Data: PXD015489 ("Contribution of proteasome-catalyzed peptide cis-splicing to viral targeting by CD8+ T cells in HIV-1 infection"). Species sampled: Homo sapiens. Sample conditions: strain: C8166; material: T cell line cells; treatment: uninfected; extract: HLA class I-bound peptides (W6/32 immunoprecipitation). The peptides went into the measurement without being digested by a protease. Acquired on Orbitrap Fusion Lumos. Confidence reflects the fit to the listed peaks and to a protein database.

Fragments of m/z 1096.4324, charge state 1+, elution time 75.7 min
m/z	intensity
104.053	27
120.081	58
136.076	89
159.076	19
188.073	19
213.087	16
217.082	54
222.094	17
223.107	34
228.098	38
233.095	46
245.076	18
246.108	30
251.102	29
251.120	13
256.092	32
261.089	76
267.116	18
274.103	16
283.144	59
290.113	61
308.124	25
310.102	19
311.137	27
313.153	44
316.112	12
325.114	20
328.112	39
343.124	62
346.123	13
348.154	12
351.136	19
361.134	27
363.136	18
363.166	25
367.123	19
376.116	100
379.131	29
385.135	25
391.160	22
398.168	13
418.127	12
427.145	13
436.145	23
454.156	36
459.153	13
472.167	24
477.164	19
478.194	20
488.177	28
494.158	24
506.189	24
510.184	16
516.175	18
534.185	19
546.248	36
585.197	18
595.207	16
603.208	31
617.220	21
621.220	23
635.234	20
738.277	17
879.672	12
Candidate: MEDTGSYFF, 0.99
Modified residues: none
Chemical formula: C50H65N9O17S
Mass error: +2.9 ppm
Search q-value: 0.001
Assignments:
104.053	27	imm. M
120.081	58	imm. F
136.076	89	imm. Y
159.076	19	unknown
188.073	19	unknown
213.087	16	unknown
217.082	54	unknown
222.094	17	unknown
223.107	34	unknown
228.098	38	internal TGS-H2O
233.095	46	a2
245.076	18	unknown
246.108	30	internal TGS
251.102	29	unknown
251.120	13	unknown
256.092	32	internal DTG-H2O
261.089	76	b2
267.116	18	unknown
274.103	16	internal DTG
283.144	59	unknown
290.113	61	internal GSY-H2O
308.124	25	internal GSY
310.102	19	unknown
311.137	27	unknown
313.153	44	y2
316.112	12	unknown
325.114	20	unknown
328.112	39	internal EDT-H2O
343.124	62	unknown
346.123	13	internal EDT
348.154	12	unknown
351.136	19	unknown
361.134	27	internal DTGS
363.136	18	unknown
363.166	25	unknown
367.123	19	unknown
376.116	100	b3
379.131	29	unknown
385.135	25	unknown
391.160	22	unknown
398.168	13	internal SYF
418.127	12	unknown
427.145	13	unknown
436.145	23	unknown
454.156	36	unknown
459.153	13	b4-H2O
472.167	24	unknown
477.164	19	b4
478.194	20	unknown
488.177	28	unknown
494.158	24	unknown
506.189	24	a5
510.184	16	unknown
516.175	18	b5-H2O
534.185	19	b5
546.248	36	unknown
585.197	18	unknown
595.207	16	unknown
603.208	31	b6-H2O
617.220	21	unknown
621.220	23	b6
635.234	20	unknown
738.277	17	unknown
879.672	12	unknown